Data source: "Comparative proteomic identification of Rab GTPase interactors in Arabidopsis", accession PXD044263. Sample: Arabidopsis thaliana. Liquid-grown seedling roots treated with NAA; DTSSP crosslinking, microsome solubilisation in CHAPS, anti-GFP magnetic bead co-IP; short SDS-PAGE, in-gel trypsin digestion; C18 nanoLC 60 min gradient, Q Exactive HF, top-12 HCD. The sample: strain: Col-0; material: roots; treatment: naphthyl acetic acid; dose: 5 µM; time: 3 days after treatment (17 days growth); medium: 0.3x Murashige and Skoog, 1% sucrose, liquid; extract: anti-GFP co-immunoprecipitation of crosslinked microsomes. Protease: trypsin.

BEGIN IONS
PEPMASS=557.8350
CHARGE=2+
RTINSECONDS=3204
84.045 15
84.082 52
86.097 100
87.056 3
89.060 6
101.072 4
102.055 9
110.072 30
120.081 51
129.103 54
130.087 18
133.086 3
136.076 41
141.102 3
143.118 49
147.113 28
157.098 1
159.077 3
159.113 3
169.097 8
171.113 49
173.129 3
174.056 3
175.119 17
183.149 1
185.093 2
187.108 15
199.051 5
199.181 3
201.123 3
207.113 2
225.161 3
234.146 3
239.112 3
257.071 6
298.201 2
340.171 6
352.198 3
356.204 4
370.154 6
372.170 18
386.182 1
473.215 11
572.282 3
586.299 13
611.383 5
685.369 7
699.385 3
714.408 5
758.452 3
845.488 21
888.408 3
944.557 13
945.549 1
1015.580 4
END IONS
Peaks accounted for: 147.113 [y1] | 611.383 [y5] | 758.452 [y6] | 845.488 [y7] | 944.557 [y8] | 1015.580 [y9] | 171.113 [b2] | 129.103 [y1-H2O] | 130.087 [y1-NH3] | 143.118 [a2] | 159.113 [int VS-CO] | 169.097 [int VS-H2O] | 187.108 [int VS] | 239.112 [int TH] | 352.198 [int THI] | 386.182 [int FTH] | 473.215 [int SFTH] | 84.082 [K-NH3 immonium] | 86.097 [L/I immonium] | 110.072 [H immonium] | 120.081 [F immonium]
Leading candidate: VAVSFTHIIK (firm, 99%)
Elemental formula: C53H87N13O13
Theoretical neutral mass: 1113.6546 Da
Mass error: +0.7 ppm
Share of listed intensity explained: 72%
Backbone bonds with an ion: 6 of 9
Observed mass: 1113.655 Da